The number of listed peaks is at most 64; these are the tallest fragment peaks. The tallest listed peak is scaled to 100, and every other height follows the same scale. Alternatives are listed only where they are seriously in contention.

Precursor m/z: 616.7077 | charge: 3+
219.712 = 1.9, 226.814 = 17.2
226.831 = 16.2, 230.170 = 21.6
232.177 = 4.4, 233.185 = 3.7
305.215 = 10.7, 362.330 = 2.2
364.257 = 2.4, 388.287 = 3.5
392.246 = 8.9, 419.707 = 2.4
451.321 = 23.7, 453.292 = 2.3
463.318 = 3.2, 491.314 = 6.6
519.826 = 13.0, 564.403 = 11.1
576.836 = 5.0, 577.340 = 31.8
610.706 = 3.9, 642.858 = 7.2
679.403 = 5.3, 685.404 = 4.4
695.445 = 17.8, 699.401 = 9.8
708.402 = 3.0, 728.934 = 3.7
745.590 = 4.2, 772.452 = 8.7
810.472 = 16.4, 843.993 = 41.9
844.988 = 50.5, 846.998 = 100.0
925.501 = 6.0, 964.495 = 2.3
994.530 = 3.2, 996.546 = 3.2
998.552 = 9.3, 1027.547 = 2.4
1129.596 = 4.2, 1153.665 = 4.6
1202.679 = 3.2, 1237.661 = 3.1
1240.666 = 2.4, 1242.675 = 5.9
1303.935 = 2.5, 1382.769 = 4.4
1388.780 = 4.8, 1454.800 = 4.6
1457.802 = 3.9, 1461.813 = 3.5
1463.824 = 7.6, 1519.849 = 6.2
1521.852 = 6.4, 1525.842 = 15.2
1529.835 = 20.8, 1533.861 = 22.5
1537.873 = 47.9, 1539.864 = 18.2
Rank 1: (tmtpro)-SVK(tmtpro)DDMLK(tmtpro)
Reliability: 99%
Monoisotopic mass: 1847.1008 Da | Error: +0.3 ppm | Explained intensity: 27% | Backbone bonds with an ion: 7 of 7 | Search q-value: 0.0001 | Observed mass: 1847.101 Da
Identified fragments:
219.712 = 1.9 "?", 226.814 = 17.2 "?"
226.831 = 16.2 "?", 230.170 = 21.6 "?"
232.177 = 4.4 "?", 233.185 = 3.7 "?"
305.215 = 10.7 "intact tag", 362.330 = 2.2 "?"
364.257 = 2.4 "?", 388.287 = 3.5 "?"
392.246 = 8.9 "b1", 419.707 = 2.4 "?"
451.321 = 23.7 "y1", 453.292 = 2.3 "?"
463.318 = 3.2 "a2", 491.314 = 6.6 "b2"
519.826 = 13.0 "b4 2+", 564.403 = 11.1 "y2"
576.836 = 5.0 "?", 577.340 = 31.8 "b5 2+"
610.706 = 3.9 "precursor-H2O 3+", 642.858 = 7.2 "b6 2+"
679.403 = 5.3 "y6 2+", 685.404 = 4.4 "?"
695.445 = 17.8 "y3", 699.401 = 9.8 "b7 2+"
708.402 = 3.0 "?", 728.934 = 3.7 "y7 2+"
745.590 = 4.2 "?", 772.452 = 8.7 "?"
810.472 = 16.4 "y4", 843.993 = 41.9 "?"
844.988 = 50.5 "?", 846.998 = 100.0 "?"
925.501 = 6.0 "y5", 964.495 = 2.3 "?"
994.530 = 3.2 "?", 996.546 = 3.2 "?"
998.552 = 9.3 "?", 1027.547 = 2.4 "?"
1129.596 = 4.2 "?", 1153.665 = 4.6 "b5"
1202.679 = 3.2 "?", 1237.661 = 3.1 "?"
1240.666 = 2.4 "?", 1242.675 = 5.9 "?"
1303.935 = 2.5 "?", 1382.769 = 4.4 "?"
1388.780 = 4.8 "?", 1454.800 = 4.6 "?"
1457.802 = 3.9 "?", 1461.813 = 3.5 "?"
1463.824 = 7.6 "?", 1519.849 = 6.2 "?"
1521.852 = 6.4 "?", 1525.842 = 15.2 "?"
1529.835 = 20.8 "?", 1533.861 = 22.5 "?"
1537.873 = 47.9 "?", 1539.864 = 18.2 "?"

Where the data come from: The proteins had been digested by trypsin. Mass spectrometer: Orbitrap Fusion Lumos.